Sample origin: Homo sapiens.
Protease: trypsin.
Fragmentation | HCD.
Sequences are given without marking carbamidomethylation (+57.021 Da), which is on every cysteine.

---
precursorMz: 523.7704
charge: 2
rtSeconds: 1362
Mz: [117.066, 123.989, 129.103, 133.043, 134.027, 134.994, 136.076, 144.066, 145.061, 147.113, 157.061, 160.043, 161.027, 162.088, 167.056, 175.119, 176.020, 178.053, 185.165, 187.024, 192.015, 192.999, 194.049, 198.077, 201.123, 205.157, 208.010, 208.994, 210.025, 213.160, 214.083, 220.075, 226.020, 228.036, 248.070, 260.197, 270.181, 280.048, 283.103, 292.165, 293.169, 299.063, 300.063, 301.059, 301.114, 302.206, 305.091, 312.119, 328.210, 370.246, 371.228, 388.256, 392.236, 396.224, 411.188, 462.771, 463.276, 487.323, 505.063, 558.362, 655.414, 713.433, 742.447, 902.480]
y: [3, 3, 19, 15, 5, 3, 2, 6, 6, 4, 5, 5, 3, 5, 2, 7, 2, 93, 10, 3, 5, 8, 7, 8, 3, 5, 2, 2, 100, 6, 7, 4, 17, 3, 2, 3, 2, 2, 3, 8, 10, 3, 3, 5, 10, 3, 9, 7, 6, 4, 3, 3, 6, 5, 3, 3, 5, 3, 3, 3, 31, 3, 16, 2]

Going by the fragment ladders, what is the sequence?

In neutral form, the 2+ precursor at m/z 523.7704 has a mass of 1045.526 Da.

y series, C-terminal end first, starting from the mass of water plus a proton (19.018):
y1 147.113: +128.095 = K
y2 260.197: +113.084 = L/I
y3 388.256: +128.059 = Q
y4 487.323: +99.067 = V
y5 558.362: +71.039 = A
y6 655.414: +97.052 = P
y7 742.447: +87.033 = S
y8 902.480: +160.033 = C(+57.02)
From the last y ion to the intact peptide (MH+): 144.05 = tentatively G + S, order unknown

b ladder as read from the N-terminus, with a proton (1.007) as the base:
b2 145.061: +144.054 = tentatively G + S, order unknown
b3 305.091: +160.030 = C(+57.02)

What the steps support is [144.054]CSPAVQLK; they leave the rest open. I and L are not distinguished.

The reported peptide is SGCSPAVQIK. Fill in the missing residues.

Gap 144.054 -> SG (144.053)
Total: 1045.523 Da calculated, 1045.526 Da from the precursor.

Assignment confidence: high
Identified fragments: 147.113 = y1+ +K, 260.197 = y2+ +I, 388.256 = y3+ +Q, 487.323 = y4+ +V, 558.362 = y5+ +A, 655.414 = y6+ +P, 328.210 = y6++, 742.447 = y7+ +S, 902.480 = y8+ +C, 145.061 = b2+ +SG, 305.091 = b3+ +C, 129.103 = y1-H2O+, 370.246 = y3-H2O+, 371.228 = y3-NH3+, 117.066 = a2+, 133.043 = Imm-C(cam)